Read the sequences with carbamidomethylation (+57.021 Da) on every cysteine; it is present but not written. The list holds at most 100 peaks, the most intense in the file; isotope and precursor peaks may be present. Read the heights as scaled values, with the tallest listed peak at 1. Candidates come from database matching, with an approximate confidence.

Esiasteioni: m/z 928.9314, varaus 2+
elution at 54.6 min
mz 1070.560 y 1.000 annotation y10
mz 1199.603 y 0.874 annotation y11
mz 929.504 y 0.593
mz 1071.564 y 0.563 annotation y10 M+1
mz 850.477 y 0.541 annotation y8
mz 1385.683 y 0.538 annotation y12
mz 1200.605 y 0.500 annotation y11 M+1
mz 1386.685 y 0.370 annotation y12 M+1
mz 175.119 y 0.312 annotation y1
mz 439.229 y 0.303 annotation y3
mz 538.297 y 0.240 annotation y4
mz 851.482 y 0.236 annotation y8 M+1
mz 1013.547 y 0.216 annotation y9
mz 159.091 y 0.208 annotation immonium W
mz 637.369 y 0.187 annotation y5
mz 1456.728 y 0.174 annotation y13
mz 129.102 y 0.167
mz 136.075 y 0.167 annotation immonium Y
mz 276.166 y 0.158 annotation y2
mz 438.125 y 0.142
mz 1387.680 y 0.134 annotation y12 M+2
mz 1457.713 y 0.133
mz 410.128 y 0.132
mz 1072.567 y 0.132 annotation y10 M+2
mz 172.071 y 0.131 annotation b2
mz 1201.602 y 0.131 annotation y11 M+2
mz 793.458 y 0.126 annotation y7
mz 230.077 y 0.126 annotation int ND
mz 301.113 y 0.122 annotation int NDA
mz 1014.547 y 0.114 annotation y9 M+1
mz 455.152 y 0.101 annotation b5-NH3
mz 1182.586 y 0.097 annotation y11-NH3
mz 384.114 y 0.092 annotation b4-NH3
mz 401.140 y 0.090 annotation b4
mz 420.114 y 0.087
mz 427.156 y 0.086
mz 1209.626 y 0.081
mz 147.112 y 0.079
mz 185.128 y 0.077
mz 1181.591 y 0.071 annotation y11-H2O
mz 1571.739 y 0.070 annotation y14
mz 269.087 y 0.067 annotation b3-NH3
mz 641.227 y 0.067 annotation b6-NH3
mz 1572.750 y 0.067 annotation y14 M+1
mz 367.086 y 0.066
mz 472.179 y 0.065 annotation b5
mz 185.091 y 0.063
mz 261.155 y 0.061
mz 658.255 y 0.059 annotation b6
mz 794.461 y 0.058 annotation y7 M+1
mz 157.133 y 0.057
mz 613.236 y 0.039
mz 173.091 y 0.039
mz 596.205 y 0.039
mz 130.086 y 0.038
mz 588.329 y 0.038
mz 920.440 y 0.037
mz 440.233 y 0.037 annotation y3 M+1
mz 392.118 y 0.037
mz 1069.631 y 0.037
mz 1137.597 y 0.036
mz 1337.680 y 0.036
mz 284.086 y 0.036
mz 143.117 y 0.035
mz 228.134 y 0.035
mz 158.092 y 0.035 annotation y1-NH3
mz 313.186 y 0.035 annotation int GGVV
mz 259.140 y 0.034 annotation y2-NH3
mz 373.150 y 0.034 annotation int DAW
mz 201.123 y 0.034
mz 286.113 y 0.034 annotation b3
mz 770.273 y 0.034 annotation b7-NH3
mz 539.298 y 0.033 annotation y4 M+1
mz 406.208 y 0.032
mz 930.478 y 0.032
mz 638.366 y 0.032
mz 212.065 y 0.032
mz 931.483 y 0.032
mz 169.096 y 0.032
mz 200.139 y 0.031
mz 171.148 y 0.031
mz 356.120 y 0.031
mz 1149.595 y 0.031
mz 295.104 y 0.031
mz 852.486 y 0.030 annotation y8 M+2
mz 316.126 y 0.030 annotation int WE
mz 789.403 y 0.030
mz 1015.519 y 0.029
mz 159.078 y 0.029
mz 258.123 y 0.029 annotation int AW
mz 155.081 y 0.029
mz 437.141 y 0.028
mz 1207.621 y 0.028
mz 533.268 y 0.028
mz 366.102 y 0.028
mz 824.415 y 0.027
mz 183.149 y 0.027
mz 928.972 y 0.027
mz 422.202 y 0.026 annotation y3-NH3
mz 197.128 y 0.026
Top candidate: GNNDAWEGYGGVVVYTR
How sure: confident
Modifications: none | Formula: C82H117N23O27 | Monoisotopic mass: 1855.8489 Da | Mass error: -0.4 ppm | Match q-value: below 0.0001 | Protein match: Violaxanthin deepoxidase (VDE, B7FUR6) | Taxon: Phaeodactylum tricornutum

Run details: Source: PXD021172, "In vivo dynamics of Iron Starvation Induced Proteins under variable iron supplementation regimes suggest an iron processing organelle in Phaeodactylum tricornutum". Organism: Phaeodactylum tricornutum. Sample details: material: cells. Protein digestion was performed with trypsin. Acquisition was done on Q Exactive Plus.